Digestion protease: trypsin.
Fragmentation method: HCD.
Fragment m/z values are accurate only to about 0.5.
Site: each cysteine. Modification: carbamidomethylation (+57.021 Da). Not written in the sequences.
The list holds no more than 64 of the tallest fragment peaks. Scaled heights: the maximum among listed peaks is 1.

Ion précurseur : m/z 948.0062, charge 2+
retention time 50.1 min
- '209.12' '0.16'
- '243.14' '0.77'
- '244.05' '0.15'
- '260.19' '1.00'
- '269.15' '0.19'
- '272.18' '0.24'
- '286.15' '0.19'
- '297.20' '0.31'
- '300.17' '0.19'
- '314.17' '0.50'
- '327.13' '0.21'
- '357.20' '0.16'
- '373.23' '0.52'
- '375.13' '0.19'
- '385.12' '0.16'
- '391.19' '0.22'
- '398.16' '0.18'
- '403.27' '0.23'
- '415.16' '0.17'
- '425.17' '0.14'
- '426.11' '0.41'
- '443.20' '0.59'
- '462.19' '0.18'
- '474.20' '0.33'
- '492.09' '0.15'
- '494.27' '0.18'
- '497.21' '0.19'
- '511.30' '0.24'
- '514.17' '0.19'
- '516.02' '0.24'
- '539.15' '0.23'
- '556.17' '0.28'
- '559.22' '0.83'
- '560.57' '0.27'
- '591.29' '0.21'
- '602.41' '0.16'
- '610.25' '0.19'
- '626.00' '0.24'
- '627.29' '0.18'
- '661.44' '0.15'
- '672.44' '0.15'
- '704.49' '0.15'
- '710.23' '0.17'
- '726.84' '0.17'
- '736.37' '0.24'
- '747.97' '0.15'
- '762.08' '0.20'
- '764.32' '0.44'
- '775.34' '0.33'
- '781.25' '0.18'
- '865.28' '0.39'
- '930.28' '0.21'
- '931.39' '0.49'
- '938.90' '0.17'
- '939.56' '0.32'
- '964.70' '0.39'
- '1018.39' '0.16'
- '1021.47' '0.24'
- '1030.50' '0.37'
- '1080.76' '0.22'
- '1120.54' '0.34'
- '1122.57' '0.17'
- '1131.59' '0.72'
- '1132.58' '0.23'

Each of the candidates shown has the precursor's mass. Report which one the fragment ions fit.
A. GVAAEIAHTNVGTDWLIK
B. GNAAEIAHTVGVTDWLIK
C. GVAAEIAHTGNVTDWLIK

B
b and y ion matches: 10 for A, 22 for B and 10 for C.

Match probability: 99%
Fragment matches:
b3	243.14
y2	260.19
a4	286.15
b4	314.17
y3	373.23
a5	415.16
b5-H2O	425.17
b5-NH3	426.11
b5	443.20
y9^2+	516.02
b6-NH3	539.15
b6	556.17
y4	559.22
b7-NH3	610.25
b7	627.29
y13^2+	726.84
a8	736.37
b8	764.32
y6	775.34
b9	865.28
y8	931.39
precursor-H2O^2+	938.90
b11	1021.47
y9	1030.50
b12	1120.54
y10	1131.59
y10 iso1	1132.58